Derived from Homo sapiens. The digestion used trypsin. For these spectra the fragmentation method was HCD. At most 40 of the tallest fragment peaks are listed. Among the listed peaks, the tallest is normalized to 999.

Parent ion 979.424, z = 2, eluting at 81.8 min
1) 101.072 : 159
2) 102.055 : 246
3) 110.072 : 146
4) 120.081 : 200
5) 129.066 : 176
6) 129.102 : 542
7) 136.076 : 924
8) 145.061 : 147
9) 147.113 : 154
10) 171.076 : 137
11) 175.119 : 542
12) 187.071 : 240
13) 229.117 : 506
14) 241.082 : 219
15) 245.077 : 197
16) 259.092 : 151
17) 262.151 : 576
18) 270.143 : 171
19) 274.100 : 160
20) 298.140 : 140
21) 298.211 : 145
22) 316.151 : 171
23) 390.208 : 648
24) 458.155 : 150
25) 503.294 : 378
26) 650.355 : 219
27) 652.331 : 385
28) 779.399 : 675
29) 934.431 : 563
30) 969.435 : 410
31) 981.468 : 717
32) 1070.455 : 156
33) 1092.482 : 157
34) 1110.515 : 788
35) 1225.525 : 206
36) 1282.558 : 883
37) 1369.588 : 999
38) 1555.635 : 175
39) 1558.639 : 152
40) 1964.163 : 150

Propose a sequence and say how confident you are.
* IN[Deamidated]SSGESGDESDEFLQSR (confidence 99%)

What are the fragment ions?
101.072 [immonium Q], 102.055 [immonium E], 120.081 [immonium F], 145.061 [int. SG], 175.119 [y(1)], 187.071 [int. GE], 229.117 [b(2)], 245.077 [int. DE], 262.151 [y(2)], 298.140 [b(3)-H2O], 316.151 [b(3)], 390.208 [y(3)], 503.294 [y(4)], 650.355 [y(5)], 779.399 [y(6)], 981.468 [y(8)], 1092.482 [y(9)-H2O], 1110.515 [y(9)], 1225.525 [y(10)], 1282.558 [y(11)], 1369.588 [y(12)], 1555.635 [y(14)]